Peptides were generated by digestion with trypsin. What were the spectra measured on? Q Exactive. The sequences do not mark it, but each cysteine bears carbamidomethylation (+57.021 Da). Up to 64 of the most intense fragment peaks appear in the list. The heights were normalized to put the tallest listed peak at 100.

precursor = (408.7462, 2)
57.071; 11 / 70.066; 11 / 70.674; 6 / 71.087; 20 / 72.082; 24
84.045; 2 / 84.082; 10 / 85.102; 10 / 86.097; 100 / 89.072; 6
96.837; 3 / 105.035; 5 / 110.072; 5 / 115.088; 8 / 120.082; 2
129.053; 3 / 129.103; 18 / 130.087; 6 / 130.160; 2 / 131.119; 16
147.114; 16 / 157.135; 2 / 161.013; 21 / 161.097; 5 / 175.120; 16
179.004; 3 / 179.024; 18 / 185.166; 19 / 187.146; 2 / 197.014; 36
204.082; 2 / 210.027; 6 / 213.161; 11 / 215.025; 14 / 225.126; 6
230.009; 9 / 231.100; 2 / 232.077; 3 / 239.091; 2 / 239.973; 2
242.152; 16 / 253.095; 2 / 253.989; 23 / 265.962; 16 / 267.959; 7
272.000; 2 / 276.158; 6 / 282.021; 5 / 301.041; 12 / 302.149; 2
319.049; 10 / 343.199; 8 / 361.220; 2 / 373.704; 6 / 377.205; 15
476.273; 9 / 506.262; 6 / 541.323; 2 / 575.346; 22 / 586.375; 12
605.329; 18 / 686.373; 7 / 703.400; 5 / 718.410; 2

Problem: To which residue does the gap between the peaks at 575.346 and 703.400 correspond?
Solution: A residue mass of 128.059, that of glutamine (Q), matches the observed gap of 128.054.

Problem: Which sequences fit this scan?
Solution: LQVVTEK 0.95

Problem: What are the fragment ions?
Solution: imm. L/I at 86.097 | imm. V at 72.082 | y5 at 575.346 | y1-H2O at 129.103 | b2 at 242.152 | y1 at 147.114 | y3 at 377.205 | imm. K-NH3 at 84.082 | y4 at 476.273 | y6-H2O 2+ at 343.199 | y6-NH3 at 686.373 | y2 at 276.158 | y1-NH3 at 130.087 | b2-NH3 at 225.126 | y6 at 703.400 | imm. E-H2O at 84.045

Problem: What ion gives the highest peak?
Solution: The ion at m/z 86.097 is imm. L/I, corresponding to the immonium ion of leucine or isoleucine.

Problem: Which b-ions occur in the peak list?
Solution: b2.

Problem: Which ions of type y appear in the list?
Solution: y1, y2, y3, y4, y5 and y6.

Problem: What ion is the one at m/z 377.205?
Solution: The ion at m/z 377.205 is y3, corresponding to the last 3 residues (TEK), charge 1+.